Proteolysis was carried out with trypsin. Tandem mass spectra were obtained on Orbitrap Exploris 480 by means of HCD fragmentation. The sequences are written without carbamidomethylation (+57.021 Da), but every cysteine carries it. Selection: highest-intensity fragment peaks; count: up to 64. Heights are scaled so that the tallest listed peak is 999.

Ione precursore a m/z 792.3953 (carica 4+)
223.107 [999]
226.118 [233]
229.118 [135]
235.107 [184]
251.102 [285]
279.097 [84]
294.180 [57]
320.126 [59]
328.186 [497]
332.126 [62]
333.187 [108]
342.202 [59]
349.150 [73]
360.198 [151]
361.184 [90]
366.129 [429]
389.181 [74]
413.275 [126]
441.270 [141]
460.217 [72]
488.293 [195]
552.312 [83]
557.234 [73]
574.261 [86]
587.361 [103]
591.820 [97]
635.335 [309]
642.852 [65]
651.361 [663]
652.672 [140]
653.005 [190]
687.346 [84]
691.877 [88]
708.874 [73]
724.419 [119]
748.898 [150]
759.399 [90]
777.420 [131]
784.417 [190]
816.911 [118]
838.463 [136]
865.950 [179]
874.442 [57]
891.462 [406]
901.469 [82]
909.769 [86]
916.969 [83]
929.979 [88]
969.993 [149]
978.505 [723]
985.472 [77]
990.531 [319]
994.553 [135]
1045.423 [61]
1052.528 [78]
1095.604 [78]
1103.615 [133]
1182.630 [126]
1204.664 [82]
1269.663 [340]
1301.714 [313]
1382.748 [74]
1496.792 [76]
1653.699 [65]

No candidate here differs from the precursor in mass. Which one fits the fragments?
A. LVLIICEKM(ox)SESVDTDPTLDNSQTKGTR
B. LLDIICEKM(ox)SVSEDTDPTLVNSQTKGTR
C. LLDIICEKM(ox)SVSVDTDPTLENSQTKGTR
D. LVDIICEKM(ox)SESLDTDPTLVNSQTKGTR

Best fit: D
b and y ion matches: 5 for A, 13 for B, 4 for C and 16 for D.

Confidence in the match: 99%
Explained peaks: y12^2 (651.361); b3 (328.186); y8 (891.462); y9 (990.531); y12 (1301.714); b4 (441.270); y10 (1103.615); y7 (777.420); a4 (413.275); y15^2 (816.911); y3 (333.187); y14^2 (759.399); y17^2 (916.969); y10^2 (552.312); y11 (1204.664); y26^3 (985.472); y13^2 (708.874); y12-NH3^2 (642.852); int(DII) (342.202); y8-NH3 (874.442)